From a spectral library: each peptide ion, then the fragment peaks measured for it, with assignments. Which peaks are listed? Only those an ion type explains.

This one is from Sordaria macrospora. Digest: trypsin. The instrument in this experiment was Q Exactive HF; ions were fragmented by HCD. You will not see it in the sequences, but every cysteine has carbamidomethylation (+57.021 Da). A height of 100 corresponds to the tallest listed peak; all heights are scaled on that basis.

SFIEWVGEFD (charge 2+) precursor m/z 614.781
86.097 , 17 [Imm-L/I] / 102.055 , 3 [Imm-E] / 120.081 , 100 [Imm-F] / 134.045 , 8 [y1] / 159.092 , 9 [Imm-W] / 187.072 , 7 [int. GE]
207.114 , 17 [a2] / 215.140 , 3 [int. IE-CO] / 235.108 , 21 [b2] / 243.134 , 8 [int. IE] / 281.113 , 32 [y2] / 316.130 , 3 [int. EW]
330.183 , 2 [b3-H2O] / 334.139 , 3 [int. GEF] / 348.193 , 3 [b3] / 459.225 , 3 [b4-H2O] / 477.234 , 3 [b4]
ID confidence: almost certain

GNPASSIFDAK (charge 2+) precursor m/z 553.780
84.082 , 13 [Imm-K-NH3] / 86.097 , 100 [Imm-L/I] / 87.056 , 9 [Imm-N] / 120.081 , 13 [Imm-F] / 129.103 , 18 [y1-H2O] / 130.087 , 8 [y1-NH3]
144.077 , 11 [a2] / 147.113 , 11 [y1] / 155.046 , 17 [b2-NH3] / 172.072 , 13 [b2] / 200.140 , 11 [y2-H2O] / 201.124 , 12 [y2-NH3]
218.150 , 65 [y2] / 252.099 , 12 [b3-NH3] / 480.246 , 14 [y4] / 680.361 , 8 [y6] / 767.391 , 38 [y7] / 838.430 , 13 [y8]
935.483 , 14 [y9]
ID confidence: almost certain